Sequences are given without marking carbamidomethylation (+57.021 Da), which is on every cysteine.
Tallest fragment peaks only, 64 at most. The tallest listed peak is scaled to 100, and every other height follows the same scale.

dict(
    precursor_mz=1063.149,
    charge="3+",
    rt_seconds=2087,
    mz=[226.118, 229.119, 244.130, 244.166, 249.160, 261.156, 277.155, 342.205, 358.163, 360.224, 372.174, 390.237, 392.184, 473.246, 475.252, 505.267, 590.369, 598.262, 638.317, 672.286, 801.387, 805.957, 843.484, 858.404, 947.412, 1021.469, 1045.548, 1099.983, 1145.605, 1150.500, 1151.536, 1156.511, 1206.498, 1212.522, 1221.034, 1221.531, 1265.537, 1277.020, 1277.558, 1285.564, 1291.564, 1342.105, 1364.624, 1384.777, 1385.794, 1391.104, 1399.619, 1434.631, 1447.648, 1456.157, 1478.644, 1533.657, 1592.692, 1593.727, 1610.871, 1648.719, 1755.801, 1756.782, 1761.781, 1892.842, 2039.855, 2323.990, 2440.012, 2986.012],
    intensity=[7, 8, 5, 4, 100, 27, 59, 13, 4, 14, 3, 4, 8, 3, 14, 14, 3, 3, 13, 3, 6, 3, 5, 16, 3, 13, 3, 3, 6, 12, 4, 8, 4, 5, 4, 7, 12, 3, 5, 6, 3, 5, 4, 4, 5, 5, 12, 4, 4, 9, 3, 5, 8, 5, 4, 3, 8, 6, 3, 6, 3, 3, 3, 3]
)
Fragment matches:
- 261.156: y2+ +NK
- 360.224: y3+ +V
- 475.252: y4+ +D
- 638.317: y5+ +Y
- 801.387: y6+ +Y
- 858.404: y7+ +G
- 1021.469: y8+ +Y
- 1150.500: y9+ +E
- 1265.537: y10+ +D
- 1364.624: y11+ +V
- 1478.644: y12+ +N
- 1592.692: y13+ +N
- 1892.842: y15+ +HY
- 2039.855: y16+ +F
- 1156.511: y19++ +NAS
- 1221.034: y20++ +E
- 1285.564: y21++ +E
- 1342.105: y22++ +L
- 1399.619: y23++ +D
- 1456.157: y24++ +I
- 277.155: b2+ +YL
- 390.237: b3+ +I
- 505.267: b4+ +D
- 244.130: y2-NH3+
- 392.184: y6-H2O++
- 1212.522: y20-NH3++
- 1277.020: y21-NH3++
- 1391.104: y23-NH3++
- 1447.648: y24-NH3++
- 249.160: a2+
- 229.119: int(ID)
- 342.205: int(LID)
- 358.163: int(DLE)
- 1221.531: y20++ 13C
Proposed sequence: YLIDLEENASFHYNNVDEYGYYDVNK
Confidence: confident
Mods: none
Formula: C145H199N33O49
Calculated mass: 3186.4094 Da
Neutral mass: 3186.425 Da

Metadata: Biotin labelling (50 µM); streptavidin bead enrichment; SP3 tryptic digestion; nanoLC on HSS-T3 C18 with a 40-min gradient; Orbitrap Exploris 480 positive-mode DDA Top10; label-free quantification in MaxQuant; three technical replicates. Conditions of this sample: organism: Plasmodium falciparum; strain: NF54; extract: streptavidin pull-down of biotinylated proteins; method: nanoLC-MS/MS Orbitrap Exploris 480 DDA positive mode. Peptides were generated by digestion with trypsin. Tandem mass spectra were obtained by HCD.